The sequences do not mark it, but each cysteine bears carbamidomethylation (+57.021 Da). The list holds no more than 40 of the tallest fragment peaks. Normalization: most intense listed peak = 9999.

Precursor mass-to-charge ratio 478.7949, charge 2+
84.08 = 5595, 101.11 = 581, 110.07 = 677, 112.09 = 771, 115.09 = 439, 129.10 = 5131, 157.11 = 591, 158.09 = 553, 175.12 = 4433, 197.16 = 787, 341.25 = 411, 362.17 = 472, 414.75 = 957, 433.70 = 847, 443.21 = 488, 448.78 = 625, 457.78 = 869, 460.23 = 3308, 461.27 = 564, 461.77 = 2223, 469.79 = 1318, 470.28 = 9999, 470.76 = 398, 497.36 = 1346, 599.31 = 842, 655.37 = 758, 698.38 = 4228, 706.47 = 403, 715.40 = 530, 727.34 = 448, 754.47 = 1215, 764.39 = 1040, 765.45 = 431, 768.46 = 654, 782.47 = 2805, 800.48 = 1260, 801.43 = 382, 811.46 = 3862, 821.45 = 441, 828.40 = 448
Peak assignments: [(175.12, "y1"), (460.23, "y4"), (715.40, "y6"), (414.75, "y7++"), (341.25, "b3"), (497.36, "b4"), (782.47, "b7"), (157.11, "y1-H2O"), (158.09, "y1-NH3"), (443.21, "y4-NH3"), (599.31, "y5-NH3"), (698.38, "y6-NH3"), (811.46, "y7-NH3"), (765.45, "b7-NH3"), (101.11, "a1"), (754.47, "a7"), (469.79, "precursor-H2O++"), (470.28, "precursor-NH3++"), (84.08, "Imm-K-NH3"), (112.09, "Imm-R-NH3")]
Peptide call: KLVRPGMR
P(correct): 0.99
Modifications: none
Elemental formula: C41H77N15O9S
Calculated monoisotopic mass: 955.5749 Da
Error: +0.3 ppm
Share of listed intensity explained: 70%
Residues whose order the peaks leave open: P5-M7

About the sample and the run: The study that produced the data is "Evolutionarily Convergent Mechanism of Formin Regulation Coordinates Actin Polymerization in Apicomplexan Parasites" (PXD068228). Source organism: Toxoplasma gondii ME49. Conditions of this sample: strain: ME49; extract: in-gel tryptic digest. Cleaved with trypsin. MS/MS acquired on Orbitrap Eclipse.